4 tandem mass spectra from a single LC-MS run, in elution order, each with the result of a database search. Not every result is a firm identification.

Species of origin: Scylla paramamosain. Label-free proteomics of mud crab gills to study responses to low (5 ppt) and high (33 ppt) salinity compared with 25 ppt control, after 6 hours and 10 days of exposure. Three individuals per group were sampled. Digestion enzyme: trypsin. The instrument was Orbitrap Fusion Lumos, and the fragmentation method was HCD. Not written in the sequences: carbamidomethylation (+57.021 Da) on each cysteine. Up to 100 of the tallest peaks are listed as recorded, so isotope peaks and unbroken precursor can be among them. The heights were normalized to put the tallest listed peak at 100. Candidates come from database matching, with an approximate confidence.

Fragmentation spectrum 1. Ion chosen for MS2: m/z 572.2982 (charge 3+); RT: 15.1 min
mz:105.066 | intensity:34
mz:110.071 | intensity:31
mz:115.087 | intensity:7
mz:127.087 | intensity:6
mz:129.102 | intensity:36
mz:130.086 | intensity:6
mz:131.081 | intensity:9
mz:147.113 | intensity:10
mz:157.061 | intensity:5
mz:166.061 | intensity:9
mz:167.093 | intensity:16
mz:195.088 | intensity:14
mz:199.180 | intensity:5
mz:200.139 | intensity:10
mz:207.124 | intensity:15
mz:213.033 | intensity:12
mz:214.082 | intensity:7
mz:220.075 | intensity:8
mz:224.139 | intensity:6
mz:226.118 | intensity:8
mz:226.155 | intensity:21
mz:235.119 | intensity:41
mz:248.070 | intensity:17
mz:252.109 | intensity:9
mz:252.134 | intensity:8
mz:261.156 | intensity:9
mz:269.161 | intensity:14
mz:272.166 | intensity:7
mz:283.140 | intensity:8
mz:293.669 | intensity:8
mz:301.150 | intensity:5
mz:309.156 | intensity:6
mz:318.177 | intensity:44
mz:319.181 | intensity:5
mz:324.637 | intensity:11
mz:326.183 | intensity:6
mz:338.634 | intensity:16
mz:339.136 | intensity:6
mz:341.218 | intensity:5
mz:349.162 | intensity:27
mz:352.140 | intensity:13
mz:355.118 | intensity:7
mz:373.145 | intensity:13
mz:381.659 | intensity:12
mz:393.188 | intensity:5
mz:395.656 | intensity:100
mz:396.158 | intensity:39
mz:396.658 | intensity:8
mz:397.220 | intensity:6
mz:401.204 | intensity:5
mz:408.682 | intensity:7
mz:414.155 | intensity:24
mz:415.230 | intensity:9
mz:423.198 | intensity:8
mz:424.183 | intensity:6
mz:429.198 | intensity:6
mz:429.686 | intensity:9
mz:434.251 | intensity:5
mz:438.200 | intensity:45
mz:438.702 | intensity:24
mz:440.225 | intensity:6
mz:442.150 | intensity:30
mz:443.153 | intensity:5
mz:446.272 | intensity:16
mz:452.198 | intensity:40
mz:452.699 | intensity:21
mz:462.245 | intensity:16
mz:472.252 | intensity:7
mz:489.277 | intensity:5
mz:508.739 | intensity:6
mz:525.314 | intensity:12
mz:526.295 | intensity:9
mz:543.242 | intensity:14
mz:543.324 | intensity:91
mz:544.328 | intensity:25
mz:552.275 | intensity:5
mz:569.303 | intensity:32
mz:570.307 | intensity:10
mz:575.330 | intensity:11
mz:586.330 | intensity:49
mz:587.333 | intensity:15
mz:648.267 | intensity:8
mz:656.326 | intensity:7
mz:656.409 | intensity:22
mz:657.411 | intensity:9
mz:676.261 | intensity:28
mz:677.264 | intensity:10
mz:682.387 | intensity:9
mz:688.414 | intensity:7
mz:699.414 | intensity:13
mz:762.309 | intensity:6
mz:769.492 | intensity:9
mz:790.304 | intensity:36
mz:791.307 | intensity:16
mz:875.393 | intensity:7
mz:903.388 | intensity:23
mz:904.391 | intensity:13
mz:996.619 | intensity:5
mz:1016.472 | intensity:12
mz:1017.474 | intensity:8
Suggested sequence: SCGHPHNLLLPK[Carbamyl]GNK - 90%
Mods: carbamylation on K12; Formula: C73H119N25O21S; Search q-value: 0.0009
What each peak is:
147.113	y(1) +K
261.156	y(2) +N
131.081	y(2)++
318.177	y(3) +G
489.277	y(4) +K[Carbamyl]
586.330	y(5) +P
293.669	y(5)++
699.414	y(6) +L
248.070	b(2) +SC
442.150	b(4) +GH
676.261	b(6) +PH
338.634	b(6)++
790.304	b(7) +N
395.656	b(7)++
903.388	b(8) +L
452.198	b(8)++
1016.472	b(9) +L
508.739	b(9)++
129.102	y(1)-H2O
130.086	y(1)-NH3
301.150	y(3)-NH3
472.252	y(4)-NH3
569.303	y(5)-NH3
682.387	y(6)-NH3
220.075	a(2)
414.155	a(4)
648.267	a(6)
762.309	a(7)
875.393	a(8)
167.093	GH-CO internal
195.088	GH internal
207.124	HP-CO internal
235.119	HP internal
252.109	HN internal
269.161	PK[Carbamyl] internal
326.183	PK[Carbamyl]G internal
341.218	NLL internal
349.162	PHN internal
355.118	CGH internal
429.198	GHPH internal
440.225	PK[Carbamyl]GN internal
462.245	PHNL internal
575.330	PHNLL internal
688.414	PHNLLL internal
110.071	immonium H
319.181	y(3) isotope
339.136	b(6)++ isotope
396.158	b(7)++ isotope
396.658	b(7)++ 2nd isotope
443.153	b(4) isotope
452.699	b(8)++ isotope
570.307	y(5)-NH3 isotope
587.333	y(5) isotope
677.264	b(6) isotope
791.307	b(7) isotope
904.391	b(8) isotope
1017.474	b(9) isotope

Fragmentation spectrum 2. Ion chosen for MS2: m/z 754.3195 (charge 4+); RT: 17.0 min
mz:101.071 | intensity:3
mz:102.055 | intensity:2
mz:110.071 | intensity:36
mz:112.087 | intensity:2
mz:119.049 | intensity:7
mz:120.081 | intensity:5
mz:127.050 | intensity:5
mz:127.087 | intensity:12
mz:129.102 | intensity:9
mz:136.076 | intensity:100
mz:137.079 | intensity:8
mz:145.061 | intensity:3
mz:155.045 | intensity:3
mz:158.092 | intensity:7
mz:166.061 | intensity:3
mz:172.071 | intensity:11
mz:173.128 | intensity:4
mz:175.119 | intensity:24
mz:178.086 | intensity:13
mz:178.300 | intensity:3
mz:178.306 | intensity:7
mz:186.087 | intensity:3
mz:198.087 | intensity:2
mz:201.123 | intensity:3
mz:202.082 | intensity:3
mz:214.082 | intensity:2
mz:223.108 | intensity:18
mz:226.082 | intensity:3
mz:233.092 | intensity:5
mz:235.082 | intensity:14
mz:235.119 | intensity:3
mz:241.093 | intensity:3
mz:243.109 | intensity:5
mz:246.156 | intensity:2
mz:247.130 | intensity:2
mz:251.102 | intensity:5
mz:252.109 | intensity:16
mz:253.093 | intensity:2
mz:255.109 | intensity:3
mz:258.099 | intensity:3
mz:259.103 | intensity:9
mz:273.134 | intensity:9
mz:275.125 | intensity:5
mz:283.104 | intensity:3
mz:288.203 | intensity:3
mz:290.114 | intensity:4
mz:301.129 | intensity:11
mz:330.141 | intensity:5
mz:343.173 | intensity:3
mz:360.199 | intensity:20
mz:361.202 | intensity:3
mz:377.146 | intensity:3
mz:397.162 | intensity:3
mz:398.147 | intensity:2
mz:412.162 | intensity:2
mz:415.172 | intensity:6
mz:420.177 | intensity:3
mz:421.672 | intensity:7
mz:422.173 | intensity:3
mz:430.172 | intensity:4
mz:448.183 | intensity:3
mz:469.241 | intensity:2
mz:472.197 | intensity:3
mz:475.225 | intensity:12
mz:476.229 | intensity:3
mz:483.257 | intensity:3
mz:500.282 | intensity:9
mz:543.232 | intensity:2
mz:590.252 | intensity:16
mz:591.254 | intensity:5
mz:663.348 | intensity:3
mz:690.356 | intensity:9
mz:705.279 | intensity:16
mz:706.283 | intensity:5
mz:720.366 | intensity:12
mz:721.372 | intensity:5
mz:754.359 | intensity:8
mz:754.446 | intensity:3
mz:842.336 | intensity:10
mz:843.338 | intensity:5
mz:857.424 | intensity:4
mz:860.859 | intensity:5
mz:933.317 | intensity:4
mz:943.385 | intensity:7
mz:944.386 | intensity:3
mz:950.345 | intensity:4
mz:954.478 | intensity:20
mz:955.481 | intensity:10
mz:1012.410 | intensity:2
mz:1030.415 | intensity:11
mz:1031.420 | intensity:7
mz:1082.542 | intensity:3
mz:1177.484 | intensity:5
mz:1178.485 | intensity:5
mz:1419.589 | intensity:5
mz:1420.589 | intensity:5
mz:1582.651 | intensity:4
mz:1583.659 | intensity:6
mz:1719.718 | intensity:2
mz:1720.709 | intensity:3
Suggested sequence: YSGNAGNSLEYHHYNQFSTHDDDNAR as its M+2 isotope - 98%
Mods: none; Formula: C127H174N40O47
What each peak is:
175.119	y(1) +R
246.156	y(2) +A
360.199	y(3) +N
475.225	y(4) +D
590.252	y(5) +D
705.279	y(6) +D
842.336	y(7) +H
421.672	y(7)++
943.385	y(8) +T
472.197	y(8)++
1030.415	y(9) +S
1177.484	y(10) +F
1419.589	y(12) +NQ
1582.651	y(13) +Y
1719.718	y(14) +H
251.102	b(2) +YS
158.092	y(1)-NH3
343.173	y(3)-NH3
1012.410	y(9)-H2O
233.092	b(2)-H2O
290.114	b(3)-H2O
223.108	a(2)
127.050	SG-H2O internal
145.061	SG internal
172.071	GN internal
173.128	SL-CO internal
186.087	NA internal
201.123	SL internal
202.082	NS internal
241.093	SGN-H2O internal
243.109	NQ internal
247.130	HH-CO internal
253.093	HD internal
259.103	SGN internal
273.134	YH-CO internal
275.125	HH internal
301.129	YH internal
330.141	SGNA internal
412.162	EYH-H2O internal
415.172	HYN internal
430.172	EYH internal
543.232	HYNQ internal
101.071	immonium Q
102.055	immonium E
110.071	immonium H
112.087	immonium R-NH3
120.081	immonium F
136.076	immonium Y
137.079	immonium Y isotope
361.202	y(3) isotope
422.173	y(7)++ isotope
476.229	y(4) isotope
591.254	y(5) isotope
706.283	y(6) isotope
843.338	y(7) isotope
944.386	y(8) isotope
1031.420	y(9) isotope
1178.485	y(10) isotope
1420.589	y(12) isotope
1583.659	y(13) isotope
1720.709	y(14) isotope

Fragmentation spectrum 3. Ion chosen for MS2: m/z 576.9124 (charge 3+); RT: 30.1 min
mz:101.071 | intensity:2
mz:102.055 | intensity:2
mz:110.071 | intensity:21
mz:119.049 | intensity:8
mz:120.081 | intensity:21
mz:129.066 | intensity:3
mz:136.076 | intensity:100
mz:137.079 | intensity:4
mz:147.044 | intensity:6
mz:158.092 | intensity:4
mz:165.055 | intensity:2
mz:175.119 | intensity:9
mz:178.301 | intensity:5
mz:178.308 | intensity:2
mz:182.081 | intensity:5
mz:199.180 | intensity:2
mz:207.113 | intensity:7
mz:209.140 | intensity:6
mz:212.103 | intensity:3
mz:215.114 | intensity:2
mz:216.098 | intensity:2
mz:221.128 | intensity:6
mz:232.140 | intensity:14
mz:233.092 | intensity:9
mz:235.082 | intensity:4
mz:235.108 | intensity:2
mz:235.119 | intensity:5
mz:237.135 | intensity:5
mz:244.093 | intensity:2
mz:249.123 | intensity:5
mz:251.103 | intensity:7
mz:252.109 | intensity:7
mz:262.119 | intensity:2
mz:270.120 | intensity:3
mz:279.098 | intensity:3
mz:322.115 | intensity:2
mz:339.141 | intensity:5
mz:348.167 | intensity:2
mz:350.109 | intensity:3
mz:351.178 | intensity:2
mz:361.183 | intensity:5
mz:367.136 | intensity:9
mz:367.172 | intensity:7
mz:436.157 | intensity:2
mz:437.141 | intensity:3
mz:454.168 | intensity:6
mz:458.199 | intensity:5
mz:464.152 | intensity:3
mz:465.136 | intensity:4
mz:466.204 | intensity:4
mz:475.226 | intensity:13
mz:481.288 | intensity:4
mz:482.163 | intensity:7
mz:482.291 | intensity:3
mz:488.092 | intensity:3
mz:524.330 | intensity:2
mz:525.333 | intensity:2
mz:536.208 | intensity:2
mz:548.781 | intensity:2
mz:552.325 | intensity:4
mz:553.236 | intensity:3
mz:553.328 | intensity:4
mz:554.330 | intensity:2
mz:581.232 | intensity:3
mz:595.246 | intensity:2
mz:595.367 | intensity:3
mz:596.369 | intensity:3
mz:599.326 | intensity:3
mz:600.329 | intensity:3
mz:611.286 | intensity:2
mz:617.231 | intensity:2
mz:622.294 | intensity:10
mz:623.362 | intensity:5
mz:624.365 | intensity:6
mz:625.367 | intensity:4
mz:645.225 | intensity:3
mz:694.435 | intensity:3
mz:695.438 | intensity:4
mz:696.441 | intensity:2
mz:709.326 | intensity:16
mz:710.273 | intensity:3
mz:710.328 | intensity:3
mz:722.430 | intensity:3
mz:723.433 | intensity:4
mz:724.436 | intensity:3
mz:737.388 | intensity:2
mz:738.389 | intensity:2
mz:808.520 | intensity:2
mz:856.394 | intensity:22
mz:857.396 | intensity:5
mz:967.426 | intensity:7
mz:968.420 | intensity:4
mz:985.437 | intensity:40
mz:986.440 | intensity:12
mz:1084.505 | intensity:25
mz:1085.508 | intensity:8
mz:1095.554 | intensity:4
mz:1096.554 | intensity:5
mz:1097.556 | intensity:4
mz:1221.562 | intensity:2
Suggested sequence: YDN[Deamidated]NHVEFSFNEGR - 70% or YDNN[Deamidated]HVEFSFNEGR - 25%
The doubt is over which residue is modified.
What each peak is, taking the likeliest candidate:
175.119	y(1) +R
232.140	y(2) +G
361.183	y(3) +E
475.226	y(4) +N
622.294	y(5) +F
709.326	y(6) +S
856.394	y(7) +F
985.437	y(8) +E
1084.505	y(9) +V
1221.562	y(10) +H
611.286	y(10)++
279.098	b(2) +YD
645.225	b(5) +N[Deamidated]NH
158.092	y(1)-NH3
215.114	y(2)-NH3
458.199	y(4)-NH3
967.426	y(8)-H2O
251.103	a(2)
617.231	a(5)
207.113	FS-CO internal
209.140	HV-CO internal
216.098	NE-CO internal
235.108	FS internal
237.135	HV internal
244.093	NE internal
252.109	NH internal
262.119	FN internal
351.178	NHV internal
367.136	N[Deamidated]NH internal
466.204	N[Deamidated]NHV internal
482.163	DN[Deamidated]NH internal
102.055	immonium E
110.071	immonium H
120.081	immonium F
136.076	immonium Y
137.079	immonium Y isotope
710.328	y(6) isotope
857.396	y(7) isotope
986.440	y(8) isotope
1085.508	y(9) isotope

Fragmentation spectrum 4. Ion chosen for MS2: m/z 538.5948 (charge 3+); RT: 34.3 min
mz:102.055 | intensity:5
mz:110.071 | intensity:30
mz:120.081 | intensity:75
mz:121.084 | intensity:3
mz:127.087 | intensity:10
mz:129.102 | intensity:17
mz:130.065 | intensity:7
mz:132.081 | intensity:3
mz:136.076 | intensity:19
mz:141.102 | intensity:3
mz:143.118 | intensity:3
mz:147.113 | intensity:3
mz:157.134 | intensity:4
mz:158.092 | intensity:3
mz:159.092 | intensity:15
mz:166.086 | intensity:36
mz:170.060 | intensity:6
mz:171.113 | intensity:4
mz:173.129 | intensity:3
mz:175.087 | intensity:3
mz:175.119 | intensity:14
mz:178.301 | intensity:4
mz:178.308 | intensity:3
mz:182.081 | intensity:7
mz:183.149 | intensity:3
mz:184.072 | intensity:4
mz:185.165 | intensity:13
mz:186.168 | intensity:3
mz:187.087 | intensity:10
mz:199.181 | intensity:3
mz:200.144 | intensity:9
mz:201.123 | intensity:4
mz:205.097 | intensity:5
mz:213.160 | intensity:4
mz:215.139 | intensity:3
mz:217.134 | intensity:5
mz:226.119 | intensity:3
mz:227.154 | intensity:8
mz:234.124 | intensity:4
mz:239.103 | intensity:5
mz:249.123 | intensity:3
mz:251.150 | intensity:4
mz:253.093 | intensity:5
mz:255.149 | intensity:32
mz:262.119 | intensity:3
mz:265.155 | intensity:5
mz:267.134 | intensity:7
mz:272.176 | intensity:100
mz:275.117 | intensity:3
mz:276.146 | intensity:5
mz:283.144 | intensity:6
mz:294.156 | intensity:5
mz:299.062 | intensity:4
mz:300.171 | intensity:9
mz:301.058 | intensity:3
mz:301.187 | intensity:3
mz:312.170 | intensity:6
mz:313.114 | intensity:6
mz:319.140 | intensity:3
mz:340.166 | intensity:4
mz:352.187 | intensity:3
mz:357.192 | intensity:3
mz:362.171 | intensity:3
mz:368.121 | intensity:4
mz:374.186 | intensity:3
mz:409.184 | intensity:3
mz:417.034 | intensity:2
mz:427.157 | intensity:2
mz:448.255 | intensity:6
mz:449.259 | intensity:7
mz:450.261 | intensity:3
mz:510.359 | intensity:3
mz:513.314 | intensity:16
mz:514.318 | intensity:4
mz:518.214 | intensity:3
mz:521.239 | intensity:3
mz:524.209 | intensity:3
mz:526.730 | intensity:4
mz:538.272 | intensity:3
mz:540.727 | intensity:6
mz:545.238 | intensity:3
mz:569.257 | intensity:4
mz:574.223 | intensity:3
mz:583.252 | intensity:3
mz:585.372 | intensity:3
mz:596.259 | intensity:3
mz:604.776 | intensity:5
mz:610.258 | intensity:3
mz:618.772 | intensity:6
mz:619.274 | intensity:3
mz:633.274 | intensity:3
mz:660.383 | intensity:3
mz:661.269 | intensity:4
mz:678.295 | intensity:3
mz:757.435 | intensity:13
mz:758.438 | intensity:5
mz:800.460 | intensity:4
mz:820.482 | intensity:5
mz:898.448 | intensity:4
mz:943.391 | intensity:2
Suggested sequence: GVHDDHKDNFAIVF - 90%
Mods: none; Formula: C73H104N20O22; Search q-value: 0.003
What each peak is:
166.086	y(1) +F
265.155	y(2) +V
294.156	b(3) +GVH
409.184	b(4) +D
205.097	b(4)++
524.209	b(5) +D
661.269	b(6) +H
583.252	b(10)++
618.772	b(11)++ +A
276.146	b(3)-H2O
610.258	b(11)-NH3++
129.102	a(2)
633.274	a(6)
368.121	HDD internal
110.071	immonium H
120.081	immonium F
121.084	immonium F isotope
619.274	b(11)++ isotope